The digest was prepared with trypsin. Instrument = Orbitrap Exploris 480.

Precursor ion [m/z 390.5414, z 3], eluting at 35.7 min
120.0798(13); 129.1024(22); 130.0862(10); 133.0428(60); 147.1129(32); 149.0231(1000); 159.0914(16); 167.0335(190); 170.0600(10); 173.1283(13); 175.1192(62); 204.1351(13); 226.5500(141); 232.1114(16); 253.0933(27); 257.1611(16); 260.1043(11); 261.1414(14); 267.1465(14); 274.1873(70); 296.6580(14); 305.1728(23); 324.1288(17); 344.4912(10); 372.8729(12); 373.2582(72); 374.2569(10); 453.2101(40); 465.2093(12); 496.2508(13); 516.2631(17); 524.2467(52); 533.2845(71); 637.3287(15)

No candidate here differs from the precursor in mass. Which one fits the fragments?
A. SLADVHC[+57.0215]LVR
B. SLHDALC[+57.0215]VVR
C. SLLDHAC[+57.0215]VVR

The answer is B.

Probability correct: 99%
Interpreted peaks: 133.0428 (imm. C(cam)); 173.1283 (a2); 175.1192 (y1); 257.1611 (y2-NH3); 267.1465 (y4++); 274.1873 (y2); 324.1288 (internal-HDA); 373.2582 (y3); 453.2101 (b4); 496.2508 (a5); 516.2631 (y4-NH3); 524.2467 (b5); 533.2845 (y4); 637.3287 (b6)